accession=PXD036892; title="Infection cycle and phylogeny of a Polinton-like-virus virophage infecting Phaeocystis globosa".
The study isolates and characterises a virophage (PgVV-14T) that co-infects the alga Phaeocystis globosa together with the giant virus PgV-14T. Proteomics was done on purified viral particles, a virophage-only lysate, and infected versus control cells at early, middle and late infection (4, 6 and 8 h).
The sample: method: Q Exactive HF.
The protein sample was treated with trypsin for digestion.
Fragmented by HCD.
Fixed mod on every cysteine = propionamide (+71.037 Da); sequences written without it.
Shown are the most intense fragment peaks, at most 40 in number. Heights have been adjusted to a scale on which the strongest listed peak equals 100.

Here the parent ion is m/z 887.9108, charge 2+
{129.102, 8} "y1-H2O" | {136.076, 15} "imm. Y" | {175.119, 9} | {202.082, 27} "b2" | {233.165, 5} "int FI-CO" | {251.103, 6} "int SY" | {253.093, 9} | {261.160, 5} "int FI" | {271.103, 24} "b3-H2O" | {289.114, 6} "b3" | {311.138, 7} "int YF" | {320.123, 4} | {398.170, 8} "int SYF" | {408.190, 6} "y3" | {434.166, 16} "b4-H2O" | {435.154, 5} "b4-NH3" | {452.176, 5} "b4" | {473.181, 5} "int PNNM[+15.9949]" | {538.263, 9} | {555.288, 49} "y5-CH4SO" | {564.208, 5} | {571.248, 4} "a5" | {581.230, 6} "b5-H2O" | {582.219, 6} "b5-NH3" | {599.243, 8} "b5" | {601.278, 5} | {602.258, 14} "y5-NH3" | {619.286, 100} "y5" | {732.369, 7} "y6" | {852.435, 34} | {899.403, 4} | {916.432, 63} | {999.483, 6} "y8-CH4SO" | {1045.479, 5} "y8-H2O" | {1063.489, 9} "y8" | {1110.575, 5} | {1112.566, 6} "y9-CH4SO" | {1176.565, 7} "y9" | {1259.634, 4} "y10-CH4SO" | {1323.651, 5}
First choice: NSSYFIEW[+15.9949]IPNNM[+15.9949]K, 70%